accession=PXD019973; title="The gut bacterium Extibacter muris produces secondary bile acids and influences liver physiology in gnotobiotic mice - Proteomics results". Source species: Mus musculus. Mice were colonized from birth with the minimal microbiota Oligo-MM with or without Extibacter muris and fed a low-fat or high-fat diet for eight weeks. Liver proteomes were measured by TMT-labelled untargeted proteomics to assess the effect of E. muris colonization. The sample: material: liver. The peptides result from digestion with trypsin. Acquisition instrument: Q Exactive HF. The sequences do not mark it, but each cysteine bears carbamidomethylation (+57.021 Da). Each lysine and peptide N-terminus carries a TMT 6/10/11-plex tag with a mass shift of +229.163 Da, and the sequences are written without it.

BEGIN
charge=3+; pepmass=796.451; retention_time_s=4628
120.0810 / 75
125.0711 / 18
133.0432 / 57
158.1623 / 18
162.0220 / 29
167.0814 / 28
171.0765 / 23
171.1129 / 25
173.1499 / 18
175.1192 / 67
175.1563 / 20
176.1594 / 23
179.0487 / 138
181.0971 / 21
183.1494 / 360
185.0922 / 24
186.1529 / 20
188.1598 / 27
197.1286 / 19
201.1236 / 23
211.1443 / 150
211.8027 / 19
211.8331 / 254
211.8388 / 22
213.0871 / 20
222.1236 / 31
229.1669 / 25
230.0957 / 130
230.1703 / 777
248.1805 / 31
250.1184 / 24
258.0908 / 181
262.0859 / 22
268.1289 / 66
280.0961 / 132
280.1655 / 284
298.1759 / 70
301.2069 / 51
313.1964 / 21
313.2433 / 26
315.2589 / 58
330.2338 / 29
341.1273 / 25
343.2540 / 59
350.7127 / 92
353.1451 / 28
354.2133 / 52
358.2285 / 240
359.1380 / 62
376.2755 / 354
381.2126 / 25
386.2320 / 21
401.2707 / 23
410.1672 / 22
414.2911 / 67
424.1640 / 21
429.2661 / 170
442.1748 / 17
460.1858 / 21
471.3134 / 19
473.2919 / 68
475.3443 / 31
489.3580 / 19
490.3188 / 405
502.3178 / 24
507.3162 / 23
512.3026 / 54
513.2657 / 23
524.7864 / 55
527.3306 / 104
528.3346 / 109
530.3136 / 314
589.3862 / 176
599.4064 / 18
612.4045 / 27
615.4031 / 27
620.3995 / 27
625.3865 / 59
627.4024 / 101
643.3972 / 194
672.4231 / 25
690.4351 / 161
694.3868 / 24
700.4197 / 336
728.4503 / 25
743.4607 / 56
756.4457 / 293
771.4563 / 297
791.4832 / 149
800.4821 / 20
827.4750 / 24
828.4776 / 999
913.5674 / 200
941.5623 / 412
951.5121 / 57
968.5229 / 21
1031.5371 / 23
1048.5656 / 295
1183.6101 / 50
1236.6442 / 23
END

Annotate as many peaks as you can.
376.2755 -> y1 +K, 490.3188 -> y2 +N, 589.3862 -> y3 +V, 690.4351 -> y4 +T, 791.4832 -> y5 +T, 951.5121 -> y6 +C, 1048.5656 -> y7 +P, 524.7864 -> y7²⁺, 1236.6442 -> y9 +ST, 358.2285 -> b1 +Q, 429.2661 -> b2 +A, 530.3136 -> b3 +T, 643.3972 -> b4 +L, 700.4197 -> b5 +G, 771.4563 -> b6 +A, 828.4776 -> b7 +G, 941.5623 -> b8 +L, 473.2919 -> y2-NH3, 672.4231 -> y4-H2O, 1031.5371 -> y7-NH3, 512.3026 -> b3-H2O, 625.3865 -> b4-H2O, 330.2338 -> a1, 401.2707 -> a2, 502.3178 -> a3, 615.4031 -> a4, 743.4607 -> a6, 800.4821 -> a7, 913.5674 -> a8, 171.1129 -> LG internal, 183.1494 -> LP-CO internal, 201.1236 -> IS internal, 211.1443 -> LP internal, 230.0957 -> PC-CO internal, 258.0908 -> PC internal, 262.0859 -> CT internal, 280.1655 -> PIS-H2O internal, 298.1759 -> PIS internal, 341.1273 -> TPC-H2O internal, 359.1380 -> TPC internal, 460.1858 -> TPCT internal, 133.0432 -> immonium C(cam), 230.1703 -> tag ion

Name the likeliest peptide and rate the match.
QATLGAGLPISTPCTTVNK
ID confidence: high, 99%

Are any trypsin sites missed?
Missed sites: 0.

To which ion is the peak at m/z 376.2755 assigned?
You are looking at y1 at m/z 376.2755, which corresponds to the last residue (K), charge 1+.

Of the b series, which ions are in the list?
b1, b2, b3, b4, b5, b6, b7 and b8.

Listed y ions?
y1, y2, y3, y4, y5, y6, y7 and y9.